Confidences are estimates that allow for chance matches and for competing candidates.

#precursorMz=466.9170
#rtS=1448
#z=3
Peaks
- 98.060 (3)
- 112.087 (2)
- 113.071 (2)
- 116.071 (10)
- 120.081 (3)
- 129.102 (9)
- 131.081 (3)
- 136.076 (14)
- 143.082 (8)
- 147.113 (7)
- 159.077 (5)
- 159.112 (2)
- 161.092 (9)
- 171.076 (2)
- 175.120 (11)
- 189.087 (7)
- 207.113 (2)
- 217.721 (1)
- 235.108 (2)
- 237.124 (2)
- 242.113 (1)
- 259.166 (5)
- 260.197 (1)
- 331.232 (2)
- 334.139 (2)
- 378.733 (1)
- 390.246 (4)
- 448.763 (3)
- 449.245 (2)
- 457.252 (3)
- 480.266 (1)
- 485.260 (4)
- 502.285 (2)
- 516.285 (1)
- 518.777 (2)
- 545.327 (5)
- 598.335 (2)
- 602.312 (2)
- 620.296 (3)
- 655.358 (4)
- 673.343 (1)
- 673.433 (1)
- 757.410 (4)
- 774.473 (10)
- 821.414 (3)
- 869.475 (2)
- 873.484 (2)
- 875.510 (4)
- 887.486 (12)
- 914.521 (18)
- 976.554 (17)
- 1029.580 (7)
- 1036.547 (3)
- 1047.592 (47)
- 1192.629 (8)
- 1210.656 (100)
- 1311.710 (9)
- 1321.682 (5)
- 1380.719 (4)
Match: STYATTIRDSKR - very high, 99%
Formula: C58H99N19O21; Calculated monoisotopic mass: 1397.7263 Da; Mass error: +2.1 ppm; Explained intensity: 58%; Protein's organism: Homo sapiens; Order not shown by the fragments: T6-D9, S10-K11
Peak labels: y1 +R at 175.120; y3 +SK at 390.246; y7 at 875.510; y8 +T at 976.554; y9 +A at 1047.592; y10 +Y at 1210.656; y11 +T at 1311.710; b2 +ST at 189.087; y8-NH3²⁺ at 480.266; y9-H2O at 1029.580; b2-H2O at 171.076; b3-H2O at 334.139; a2 at 161.092; int. YA-CO at 207.113; int. YA at 235.108; imm R-NH3 at 112.087; imm Y at 136.076
Probably co-isolated: GTTKVDALK (2+, m/z 466.77): y1 at 147.113; b2 at 159.077; y2 at 260.197; y3 at 331.232; y5 at 545.327; b6 at 602.312; y7 at 774.473

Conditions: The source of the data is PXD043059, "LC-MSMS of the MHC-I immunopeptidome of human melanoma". Sample source (organism): Homo sapiens. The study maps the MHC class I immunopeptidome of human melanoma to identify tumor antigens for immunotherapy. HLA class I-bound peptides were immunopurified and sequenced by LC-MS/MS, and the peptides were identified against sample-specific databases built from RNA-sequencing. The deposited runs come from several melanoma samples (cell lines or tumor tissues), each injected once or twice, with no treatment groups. Note that the peptides were measured with no protease digestion. Mass spectrometer: orbitrap.